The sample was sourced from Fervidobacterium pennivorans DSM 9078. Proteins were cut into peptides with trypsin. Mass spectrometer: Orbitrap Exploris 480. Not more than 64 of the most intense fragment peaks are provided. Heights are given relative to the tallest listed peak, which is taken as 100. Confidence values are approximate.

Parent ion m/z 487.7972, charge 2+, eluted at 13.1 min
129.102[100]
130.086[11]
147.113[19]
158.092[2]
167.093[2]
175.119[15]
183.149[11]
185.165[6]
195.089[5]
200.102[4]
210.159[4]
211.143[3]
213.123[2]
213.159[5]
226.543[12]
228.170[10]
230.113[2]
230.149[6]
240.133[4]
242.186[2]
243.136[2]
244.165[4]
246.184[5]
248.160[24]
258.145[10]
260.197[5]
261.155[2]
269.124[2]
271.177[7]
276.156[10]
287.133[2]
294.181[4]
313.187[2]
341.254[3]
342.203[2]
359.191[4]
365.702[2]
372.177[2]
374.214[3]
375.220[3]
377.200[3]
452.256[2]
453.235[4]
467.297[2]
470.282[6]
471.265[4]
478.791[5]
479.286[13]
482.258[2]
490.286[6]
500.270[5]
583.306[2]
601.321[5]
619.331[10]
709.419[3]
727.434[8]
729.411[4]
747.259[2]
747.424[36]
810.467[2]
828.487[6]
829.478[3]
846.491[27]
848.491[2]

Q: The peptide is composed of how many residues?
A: Its length is 8 residues.

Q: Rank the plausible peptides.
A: KVKELETK
Assignment confidence: confident

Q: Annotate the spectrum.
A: 129.102 is y1-H2O, 130.086 is y1-NH3, 147.113 is y1, 210.159 is b2-H2O, 211.143 is b2-NH3, 228.170 is b2, 230.149 is y2-H2O, 240.133 is int. KE-H2O, 248.160 is y2, 258.145 is int. KE, 359.191 is y3-H2O, 365.702 is y6-NH3++, 372.177 is int. ELE, 374.214 is y6++, 377.200 is y3, 467.297 is b4-H2O, 478.791 is p-H2O++, 479.286 is p-NH3++, 490.286 is y4, 500.270 is int. KELE, 601.321 is y5-H2O, 619.331 is y5, 709.419 is b6-H2O, 727.434 is b6, 729.411 is y6-H2O, 747.424 is y6, 810.467 is b7-H2O, 828.487 is b7, 846.491 is y7

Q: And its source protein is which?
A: Enoyl-(Acyl-carrier-protein) reductase II (Ferpe_0889, H9UBV8), residues 243 to 250.

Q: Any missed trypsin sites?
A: Missed sites: 2, after K1 and K3.